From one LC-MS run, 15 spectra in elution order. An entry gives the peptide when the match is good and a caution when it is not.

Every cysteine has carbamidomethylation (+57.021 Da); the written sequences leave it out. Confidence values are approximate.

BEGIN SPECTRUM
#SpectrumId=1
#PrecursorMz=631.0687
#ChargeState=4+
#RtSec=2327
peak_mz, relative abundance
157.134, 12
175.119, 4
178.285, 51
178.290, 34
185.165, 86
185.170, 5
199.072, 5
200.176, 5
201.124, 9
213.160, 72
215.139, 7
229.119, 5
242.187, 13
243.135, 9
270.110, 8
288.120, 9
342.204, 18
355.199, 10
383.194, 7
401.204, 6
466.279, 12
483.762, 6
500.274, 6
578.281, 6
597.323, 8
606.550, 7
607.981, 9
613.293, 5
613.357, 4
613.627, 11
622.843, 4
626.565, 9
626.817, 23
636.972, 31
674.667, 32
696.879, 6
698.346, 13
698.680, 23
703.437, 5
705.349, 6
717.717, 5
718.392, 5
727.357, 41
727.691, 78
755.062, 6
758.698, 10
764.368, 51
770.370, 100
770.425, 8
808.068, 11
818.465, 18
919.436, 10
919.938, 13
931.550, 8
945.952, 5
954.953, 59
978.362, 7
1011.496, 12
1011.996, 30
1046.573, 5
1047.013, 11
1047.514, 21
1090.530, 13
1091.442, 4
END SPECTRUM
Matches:
  VLESAIAN[Ammonia-loss]AEHNDGADIDDLKVTK | 35%
  VLESAIANAEHN[Ammonia-loss]DGADIDDLKVTK | 35%
  something else | 30%
Fragment ions (first sequence):
185.165	a2
201.124	int(VT)
213.160	b2
215.139	int(LE-28)
229.119	int(DI)
242.187	int(LK)
243.135	int(LE)
270.110	int(ESA-18)
288.120	int(ESA)
342.204	b3
401.204	int(LESA)
466.279	y8^2+
500.274	b5
613.293	y17^3+
613.357	b6
626.565	precursor-18^4+
626.817	precursor-17^4+
636.972	y18^3+
674.667	y19^3+
698.346	y20^3+
698.680	y20^3+ iso1
703.437	y6
727.357	y21^3+
727.691	y21^3+ iso1
758.698	b22^3+
770.370	y22^3+
808.068	y23^3+
818.465	y7
919.436	y17^2+
919.938	y17^2+ iso1
931.550	y8
945.952	y18-18^2+
954.953	y18^2+
1011.496	y19^2+
1046.573	y9
1047.013	y20^2+
1047.514	y20^2+ iso1
1090.530	y21^2+

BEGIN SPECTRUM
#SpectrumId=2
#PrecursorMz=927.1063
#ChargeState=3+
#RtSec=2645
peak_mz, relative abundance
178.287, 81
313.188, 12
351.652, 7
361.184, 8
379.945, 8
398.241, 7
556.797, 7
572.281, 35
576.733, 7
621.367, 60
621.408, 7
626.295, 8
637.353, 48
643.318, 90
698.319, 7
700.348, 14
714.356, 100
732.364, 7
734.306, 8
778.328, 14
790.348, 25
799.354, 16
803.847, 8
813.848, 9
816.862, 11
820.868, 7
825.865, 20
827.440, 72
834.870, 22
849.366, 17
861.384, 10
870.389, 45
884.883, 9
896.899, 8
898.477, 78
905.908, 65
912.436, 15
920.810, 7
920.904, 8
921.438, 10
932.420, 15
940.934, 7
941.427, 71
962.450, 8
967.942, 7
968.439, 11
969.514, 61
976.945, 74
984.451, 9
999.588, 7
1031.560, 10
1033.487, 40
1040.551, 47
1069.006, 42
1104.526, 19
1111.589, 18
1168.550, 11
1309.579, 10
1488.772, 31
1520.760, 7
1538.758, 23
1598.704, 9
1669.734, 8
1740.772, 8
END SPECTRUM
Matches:
  LAQMQQLSHQDDDSAAAAALAAQT[Dehydrated]GER | 75%
  LAQMQQLSHQDDDSAAAAALAAQTGE[Dehydrated]R | 15%
  something else | 10%
Fragment ions (first sequence):
313.188	b3
361.184	y3
626.295	y6-17
643.318	y6
698.319	b12^2+
700.348	b6
714.356	y7
790.348	b14-18^2+
799.354	b14^2+
825.865	b15-18^2+
827.440	y8
834.870	b15^2+
861.384	b16-18^2+
870.389	b16^2+
896.899	b17-18^2+
898.477	y9
905.908	b17^2+
921.438	precursor-17^3+
932.420	b18-18^2+
941.427	b18^2+
967.942	b19-18^2+
968.439	b19-17^2+
969.514	y10
976.945	b19^2+
1033.487	b20^2+
1040.551	y11
1069.006	b21^2+
1104.526	b22^2+
1111.589	y12
1168.550	b23^2+

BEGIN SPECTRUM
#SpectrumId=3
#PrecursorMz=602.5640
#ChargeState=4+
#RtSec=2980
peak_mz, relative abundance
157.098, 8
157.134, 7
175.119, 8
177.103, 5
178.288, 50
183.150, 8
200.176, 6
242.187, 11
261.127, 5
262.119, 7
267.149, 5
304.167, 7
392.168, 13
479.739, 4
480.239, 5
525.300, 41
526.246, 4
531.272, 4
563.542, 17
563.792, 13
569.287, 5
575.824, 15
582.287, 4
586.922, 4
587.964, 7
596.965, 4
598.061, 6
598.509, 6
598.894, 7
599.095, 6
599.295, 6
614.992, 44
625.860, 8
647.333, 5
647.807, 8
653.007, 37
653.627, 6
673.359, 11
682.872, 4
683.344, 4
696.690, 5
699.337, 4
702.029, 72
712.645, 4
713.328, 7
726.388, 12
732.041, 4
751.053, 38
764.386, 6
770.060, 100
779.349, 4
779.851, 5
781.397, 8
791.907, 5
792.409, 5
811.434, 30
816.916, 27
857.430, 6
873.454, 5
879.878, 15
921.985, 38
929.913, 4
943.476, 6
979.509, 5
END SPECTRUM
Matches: none found

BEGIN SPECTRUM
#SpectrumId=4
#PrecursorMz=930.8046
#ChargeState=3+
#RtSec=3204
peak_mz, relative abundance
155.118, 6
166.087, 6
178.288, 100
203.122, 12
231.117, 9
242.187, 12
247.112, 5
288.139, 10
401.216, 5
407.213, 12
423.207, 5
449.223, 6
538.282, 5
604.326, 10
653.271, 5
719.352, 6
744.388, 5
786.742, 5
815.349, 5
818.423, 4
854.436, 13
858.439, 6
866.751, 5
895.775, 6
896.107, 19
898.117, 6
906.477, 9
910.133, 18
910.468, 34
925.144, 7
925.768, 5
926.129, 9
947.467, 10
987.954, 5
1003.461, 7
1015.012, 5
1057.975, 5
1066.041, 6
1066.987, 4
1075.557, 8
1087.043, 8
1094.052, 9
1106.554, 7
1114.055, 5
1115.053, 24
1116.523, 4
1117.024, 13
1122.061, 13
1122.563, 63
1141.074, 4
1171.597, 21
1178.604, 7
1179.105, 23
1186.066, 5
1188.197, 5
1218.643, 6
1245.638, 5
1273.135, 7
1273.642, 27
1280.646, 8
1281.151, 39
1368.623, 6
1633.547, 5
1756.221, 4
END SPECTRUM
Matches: unidentified

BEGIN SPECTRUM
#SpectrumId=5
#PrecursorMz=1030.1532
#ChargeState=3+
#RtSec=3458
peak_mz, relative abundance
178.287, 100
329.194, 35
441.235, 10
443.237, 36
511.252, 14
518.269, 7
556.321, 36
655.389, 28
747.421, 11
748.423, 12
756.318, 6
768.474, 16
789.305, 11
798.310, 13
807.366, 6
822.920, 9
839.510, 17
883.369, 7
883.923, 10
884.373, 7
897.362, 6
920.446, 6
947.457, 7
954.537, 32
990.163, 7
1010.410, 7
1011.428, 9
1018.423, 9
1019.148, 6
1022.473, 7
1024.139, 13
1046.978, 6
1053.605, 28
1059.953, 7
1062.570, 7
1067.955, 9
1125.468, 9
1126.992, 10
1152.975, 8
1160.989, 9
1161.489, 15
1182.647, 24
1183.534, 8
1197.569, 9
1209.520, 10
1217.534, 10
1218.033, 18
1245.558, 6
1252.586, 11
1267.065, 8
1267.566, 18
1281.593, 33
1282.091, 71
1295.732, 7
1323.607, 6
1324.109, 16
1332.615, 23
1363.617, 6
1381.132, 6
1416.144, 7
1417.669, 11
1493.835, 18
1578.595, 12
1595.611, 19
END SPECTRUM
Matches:
  SHWSEQQQNNDN[Ammonia-loss]GSPTLEVDALVLNPGR | 35%
  SHWSEQQQNN[Ammonia-loss]DNGSPTLEVDALVLNPGR | 30%
  SHWSEQQQN[Ammonia-loss]NDNGSPTLEVDALVLNPGR | 10%
  something else | 25%
Fragment ions (first sequence):
329.194	y3
441.235	int(PTLE)
443.237	y4
556.321	y5
655.389	y6
747.421	y14^2+
768.474	y7
789.305	b14-18^2+
798.310	b14^2+
839.510	y8
883.369	b7
884.373	b7 iso1
897.362	b16^2+
954.537	y9
1011.428	b8
1018.423	b18^2+
1024.139	precursor-18^3+
1053.605	y10
1067.955	b19^2+
1125.468	b9
1160.989	b21^2+
1161.489	b21^2+ iso1
1182.647	y11
1217.534	b22^2+
1218.033	b22^2+ iso1
1267.065	b23^2+
1267.566	b23^2+ iso1
1295.732	y12
1323.607	b24^2+
1324.109	b24^2+ iso1
1493.835	y14
1578.595	b14-17
1595.611	b14

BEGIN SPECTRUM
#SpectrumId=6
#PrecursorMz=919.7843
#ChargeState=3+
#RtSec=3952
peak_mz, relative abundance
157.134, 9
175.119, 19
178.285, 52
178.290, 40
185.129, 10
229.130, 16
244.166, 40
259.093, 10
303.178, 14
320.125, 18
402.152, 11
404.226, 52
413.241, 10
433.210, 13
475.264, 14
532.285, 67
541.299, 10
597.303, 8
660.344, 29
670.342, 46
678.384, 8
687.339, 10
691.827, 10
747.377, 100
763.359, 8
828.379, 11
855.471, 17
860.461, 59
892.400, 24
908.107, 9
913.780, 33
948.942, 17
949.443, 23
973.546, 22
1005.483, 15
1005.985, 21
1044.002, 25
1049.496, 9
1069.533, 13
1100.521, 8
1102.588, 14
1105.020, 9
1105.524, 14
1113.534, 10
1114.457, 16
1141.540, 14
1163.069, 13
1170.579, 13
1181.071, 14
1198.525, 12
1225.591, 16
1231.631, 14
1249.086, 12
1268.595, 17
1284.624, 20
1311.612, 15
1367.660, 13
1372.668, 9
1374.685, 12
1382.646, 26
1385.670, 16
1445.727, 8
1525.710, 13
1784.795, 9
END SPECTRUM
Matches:
  ALVEEEPSDNDLAE[Methyl]EELLSQGATQR | 85%
  something else | 15%
Fragment ions:
157.134	a2
175.119	y1
185.129	b2
229.130	y4-18^2+
259.093	int(EE)
303.178	y2
402.152	int(E[Methyl]EE)
404.226	y3
413.241	b4
475.264	y4
532.285	y5
660.344	y6
747.377	y7
860.461	y8
913.780	precursor-18^3+
973.546	y9
1044.002	y19^2+
1102.588	y10
1231.631	y11
1374.685	y12
1445.727	y13

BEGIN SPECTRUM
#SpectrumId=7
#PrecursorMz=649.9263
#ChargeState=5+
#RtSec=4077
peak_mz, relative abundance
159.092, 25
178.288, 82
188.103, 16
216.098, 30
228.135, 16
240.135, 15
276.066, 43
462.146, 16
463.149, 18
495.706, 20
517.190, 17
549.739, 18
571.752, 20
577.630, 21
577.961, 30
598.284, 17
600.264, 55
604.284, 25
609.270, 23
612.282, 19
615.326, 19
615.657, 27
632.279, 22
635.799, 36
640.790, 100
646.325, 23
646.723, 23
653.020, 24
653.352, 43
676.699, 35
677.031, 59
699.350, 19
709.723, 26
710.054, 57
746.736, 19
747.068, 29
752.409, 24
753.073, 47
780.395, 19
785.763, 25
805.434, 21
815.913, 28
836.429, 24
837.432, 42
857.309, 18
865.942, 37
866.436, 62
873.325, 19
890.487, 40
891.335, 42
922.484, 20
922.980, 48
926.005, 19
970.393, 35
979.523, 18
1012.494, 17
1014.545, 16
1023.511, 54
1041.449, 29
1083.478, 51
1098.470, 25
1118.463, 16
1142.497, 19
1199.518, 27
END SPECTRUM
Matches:
  DANDTGSTEVQVALLTAQIN[Deamidated]HLQGHFAEHK | 45%
  DANDTGSTEVQVALLTAQINHLQ[Deamidated]GHFAEHK | 20%
  DANDTGSTEVQVALLTAQ[Deamidated]INHLQGHFAEHK | 20%
  something else | 15%
Fragment ions (first sequence):
517.190	b5
577.961	y15^3+
615.657	y16^3+
646.325	precursor-18^5+
653.352	y17^3+
677.031	y18^3+
710.054	y19^3+
780.395	y13^2+
785.763	y21^3+
815.913	y14^2+
866.436	y15^2+
873.325	b9-18
891.335	b9
922.980	y16^2+
979.523	y17^2+
1118.463	b11
1199.518	b12-18

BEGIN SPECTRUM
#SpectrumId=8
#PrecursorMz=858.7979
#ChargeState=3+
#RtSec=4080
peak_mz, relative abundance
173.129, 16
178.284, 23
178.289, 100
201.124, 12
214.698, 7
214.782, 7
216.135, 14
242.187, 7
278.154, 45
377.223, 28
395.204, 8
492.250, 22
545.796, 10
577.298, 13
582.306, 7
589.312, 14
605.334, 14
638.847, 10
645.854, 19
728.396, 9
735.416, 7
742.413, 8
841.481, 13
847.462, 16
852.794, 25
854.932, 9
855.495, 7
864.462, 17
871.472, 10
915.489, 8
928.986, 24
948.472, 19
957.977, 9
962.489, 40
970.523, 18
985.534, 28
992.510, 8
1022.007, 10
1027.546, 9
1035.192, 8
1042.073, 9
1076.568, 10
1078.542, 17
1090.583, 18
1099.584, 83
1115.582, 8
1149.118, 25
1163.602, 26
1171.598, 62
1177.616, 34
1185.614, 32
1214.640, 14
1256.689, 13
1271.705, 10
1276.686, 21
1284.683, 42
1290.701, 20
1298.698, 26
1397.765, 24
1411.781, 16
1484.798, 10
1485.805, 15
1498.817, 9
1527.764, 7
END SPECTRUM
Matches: no reliable match

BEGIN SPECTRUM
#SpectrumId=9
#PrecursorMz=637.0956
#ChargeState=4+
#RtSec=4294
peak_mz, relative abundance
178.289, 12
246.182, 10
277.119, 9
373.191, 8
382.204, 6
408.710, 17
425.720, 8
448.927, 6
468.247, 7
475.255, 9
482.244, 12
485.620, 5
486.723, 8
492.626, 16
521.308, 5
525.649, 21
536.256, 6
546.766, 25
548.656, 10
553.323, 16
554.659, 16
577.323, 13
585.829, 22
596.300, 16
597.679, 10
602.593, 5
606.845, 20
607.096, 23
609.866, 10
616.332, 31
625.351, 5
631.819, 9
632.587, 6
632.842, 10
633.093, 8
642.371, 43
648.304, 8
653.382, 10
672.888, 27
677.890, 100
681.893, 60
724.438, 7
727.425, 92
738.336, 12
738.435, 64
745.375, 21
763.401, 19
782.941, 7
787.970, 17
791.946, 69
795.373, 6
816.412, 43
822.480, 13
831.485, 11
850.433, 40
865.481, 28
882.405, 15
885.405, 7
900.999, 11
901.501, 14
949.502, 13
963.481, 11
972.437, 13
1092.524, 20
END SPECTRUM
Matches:
  SGKSE[Methyl]LEAFEVALENVRPTVEVK | 30%
  something else | 70%
Fragment ions:
246.182	y2
277.119	int(FE)
373.191	b7^2+
408.710	b8^2+
482.244	b9^2+
521.308	y9^2+
546.766	b10^2+
577.323	y15^3+
585.829	y10^2+
596.300	b11^2+
616.332	b6
631.819	b12^2+
632.587	precursor-18^4+
632.842	precursor-17^4+
633.093	precursor-17^4+ iso1
642.371	y11^2+
677.890	y12^2+
727.425	y13^2+
745.375	b7
782.941	y14-18^2+
791.946	y14^2+
816.412	b8
850.433	b16-18^2+
865.481	y15^2+
900.999	y16^2+
901.501	y16^2+ iso1
963.481	b9
1092.524	b10

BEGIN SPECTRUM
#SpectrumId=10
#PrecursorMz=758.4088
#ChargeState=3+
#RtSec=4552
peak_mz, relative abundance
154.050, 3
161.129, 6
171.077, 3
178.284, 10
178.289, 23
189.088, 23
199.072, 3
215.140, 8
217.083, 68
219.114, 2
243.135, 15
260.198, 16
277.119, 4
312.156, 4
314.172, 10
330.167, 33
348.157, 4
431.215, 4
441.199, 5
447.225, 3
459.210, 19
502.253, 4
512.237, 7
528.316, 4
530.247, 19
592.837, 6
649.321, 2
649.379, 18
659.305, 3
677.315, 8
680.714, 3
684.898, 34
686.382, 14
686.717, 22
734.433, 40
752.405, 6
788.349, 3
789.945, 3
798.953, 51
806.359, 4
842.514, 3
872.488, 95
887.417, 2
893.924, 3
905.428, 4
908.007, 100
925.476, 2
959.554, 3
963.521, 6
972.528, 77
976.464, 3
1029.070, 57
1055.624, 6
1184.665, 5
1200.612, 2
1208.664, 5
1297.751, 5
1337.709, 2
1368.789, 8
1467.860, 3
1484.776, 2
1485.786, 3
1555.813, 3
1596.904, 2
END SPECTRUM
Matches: unidentified

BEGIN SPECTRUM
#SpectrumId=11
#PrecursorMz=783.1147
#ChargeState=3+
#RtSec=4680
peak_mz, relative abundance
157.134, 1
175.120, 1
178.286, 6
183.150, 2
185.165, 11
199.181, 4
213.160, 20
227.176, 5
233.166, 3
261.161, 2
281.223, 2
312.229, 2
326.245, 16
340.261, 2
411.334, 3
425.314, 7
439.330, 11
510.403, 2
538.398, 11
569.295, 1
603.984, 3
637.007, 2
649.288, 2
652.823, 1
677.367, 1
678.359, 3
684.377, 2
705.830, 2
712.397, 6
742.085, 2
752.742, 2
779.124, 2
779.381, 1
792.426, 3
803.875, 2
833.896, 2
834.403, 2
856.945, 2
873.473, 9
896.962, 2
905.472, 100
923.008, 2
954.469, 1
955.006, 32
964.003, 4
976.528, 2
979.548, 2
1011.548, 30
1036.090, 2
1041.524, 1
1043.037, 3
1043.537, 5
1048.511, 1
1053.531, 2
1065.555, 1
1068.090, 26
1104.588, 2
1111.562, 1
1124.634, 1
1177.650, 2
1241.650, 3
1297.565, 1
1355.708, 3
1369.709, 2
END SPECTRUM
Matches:
  VLIIVPETLQHQWLVE[Methyl]M[Oxidation]LR | 85%
  something else | 15%
Fragment ions:
175.120	y1
185.165	a2
199.181	int(LI-28)
213.160	b2
227.176	int(LI)
326.245	b3
340.261	int(LII)
411.334	a4
439.330	b4
510.403	a5
538.398	b5
569.295	int(PETLQ)
677.367	y5
712.397	y17^3+
792.426	y12^2+
856.945	y13^2+
873.473	y14-64^2+
896.962	y14-17^2+
905.472	y14^2+
923.008	y15-64^2+
955.006	y15^2+
976.528	y7
979.548	y16-64^2+
1011.548	y16^2+
1036.090	y17-64^2+
1068.090	y17^2+
1104.588	y8
1124.634	y18^2+
1177.650	y9-64
1241.650	y9
1369.709	y10

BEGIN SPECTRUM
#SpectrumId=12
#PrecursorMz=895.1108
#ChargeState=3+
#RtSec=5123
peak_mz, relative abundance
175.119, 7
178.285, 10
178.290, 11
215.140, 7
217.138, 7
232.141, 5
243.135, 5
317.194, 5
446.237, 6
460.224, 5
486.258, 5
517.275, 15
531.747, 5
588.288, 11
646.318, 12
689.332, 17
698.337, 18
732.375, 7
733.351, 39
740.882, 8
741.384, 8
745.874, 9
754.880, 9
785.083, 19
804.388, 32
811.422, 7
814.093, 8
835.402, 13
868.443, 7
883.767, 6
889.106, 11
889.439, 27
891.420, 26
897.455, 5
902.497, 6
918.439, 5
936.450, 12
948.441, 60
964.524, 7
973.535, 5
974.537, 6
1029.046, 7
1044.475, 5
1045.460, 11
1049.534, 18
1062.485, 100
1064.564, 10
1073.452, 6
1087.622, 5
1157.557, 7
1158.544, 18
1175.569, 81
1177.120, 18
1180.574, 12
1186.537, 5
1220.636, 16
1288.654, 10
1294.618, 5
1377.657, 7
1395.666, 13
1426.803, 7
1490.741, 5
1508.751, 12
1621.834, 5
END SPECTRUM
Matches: no confident match

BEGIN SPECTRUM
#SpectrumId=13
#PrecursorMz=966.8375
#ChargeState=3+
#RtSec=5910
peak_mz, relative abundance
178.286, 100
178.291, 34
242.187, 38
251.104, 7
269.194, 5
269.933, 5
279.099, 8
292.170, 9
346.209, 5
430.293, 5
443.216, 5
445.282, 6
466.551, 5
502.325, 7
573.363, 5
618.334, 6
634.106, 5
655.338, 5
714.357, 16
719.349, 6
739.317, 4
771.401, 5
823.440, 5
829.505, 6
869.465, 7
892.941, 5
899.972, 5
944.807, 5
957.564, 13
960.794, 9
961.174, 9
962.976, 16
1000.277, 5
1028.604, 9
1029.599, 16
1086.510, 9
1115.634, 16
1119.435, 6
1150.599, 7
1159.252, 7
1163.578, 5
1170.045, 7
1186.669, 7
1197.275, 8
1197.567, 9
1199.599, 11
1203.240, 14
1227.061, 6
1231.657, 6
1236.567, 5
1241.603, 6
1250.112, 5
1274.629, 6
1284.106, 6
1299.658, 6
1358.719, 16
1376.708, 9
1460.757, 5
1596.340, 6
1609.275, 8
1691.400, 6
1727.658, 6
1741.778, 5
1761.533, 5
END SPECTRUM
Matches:
  SVNDVKADEQILDIGDASAQE[Methyl]LAEILK | 85%
  something else | 15%
Fragment ions:
242.187	y2-18
502.325	y4
573.363	y5
714.357	b13^2+
829.505	y7
957.564	y8
1028.604	y9
1086.510	b10
1115.634	y10
1163.578	b22^2+
1186.669	y11
1199.599	b11
1358.719	y13
1376.708	b26^2+

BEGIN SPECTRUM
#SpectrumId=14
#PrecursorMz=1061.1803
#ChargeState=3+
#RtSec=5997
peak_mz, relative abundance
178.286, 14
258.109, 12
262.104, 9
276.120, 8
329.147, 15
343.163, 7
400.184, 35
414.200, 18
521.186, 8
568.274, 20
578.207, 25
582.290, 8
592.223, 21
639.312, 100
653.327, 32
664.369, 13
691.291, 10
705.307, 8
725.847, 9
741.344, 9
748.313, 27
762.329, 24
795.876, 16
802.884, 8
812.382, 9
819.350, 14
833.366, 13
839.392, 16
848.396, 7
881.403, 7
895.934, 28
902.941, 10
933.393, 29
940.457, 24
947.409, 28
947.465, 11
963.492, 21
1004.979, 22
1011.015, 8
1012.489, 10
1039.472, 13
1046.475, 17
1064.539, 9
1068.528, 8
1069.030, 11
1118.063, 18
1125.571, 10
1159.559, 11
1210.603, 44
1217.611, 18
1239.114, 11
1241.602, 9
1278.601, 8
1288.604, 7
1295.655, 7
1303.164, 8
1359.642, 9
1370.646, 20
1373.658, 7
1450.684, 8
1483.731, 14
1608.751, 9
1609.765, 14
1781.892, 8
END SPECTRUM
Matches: unassigned

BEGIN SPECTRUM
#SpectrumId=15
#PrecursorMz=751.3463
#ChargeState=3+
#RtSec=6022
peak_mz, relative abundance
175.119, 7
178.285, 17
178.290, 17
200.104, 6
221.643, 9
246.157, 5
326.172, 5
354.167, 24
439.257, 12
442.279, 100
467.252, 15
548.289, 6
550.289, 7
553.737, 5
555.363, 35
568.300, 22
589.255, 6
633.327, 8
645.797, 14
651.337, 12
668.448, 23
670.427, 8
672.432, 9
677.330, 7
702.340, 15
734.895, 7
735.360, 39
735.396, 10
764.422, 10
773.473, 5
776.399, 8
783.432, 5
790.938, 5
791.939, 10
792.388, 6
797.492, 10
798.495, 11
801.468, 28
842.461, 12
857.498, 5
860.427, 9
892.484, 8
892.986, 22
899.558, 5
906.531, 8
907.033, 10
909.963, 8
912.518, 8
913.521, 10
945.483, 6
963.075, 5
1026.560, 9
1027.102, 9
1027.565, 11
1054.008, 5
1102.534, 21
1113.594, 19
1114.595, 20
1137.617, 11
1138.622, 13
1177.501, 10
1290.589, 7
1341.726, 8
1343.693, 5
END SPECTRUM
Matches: none found

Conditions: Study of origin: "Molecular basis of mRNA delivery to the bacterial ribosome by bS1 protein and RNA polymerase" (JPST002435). The specimen is from Escherichia coli. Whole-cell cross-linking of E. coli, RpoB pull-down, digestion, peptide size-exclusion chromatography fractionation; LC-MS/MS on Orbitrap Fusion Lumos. Sample details: fraction: peptide SEC fraction 7. Protease: trypsin. Mass spectrometer: Orbitrap Fusion Lumos. Fragmentation method: HCD.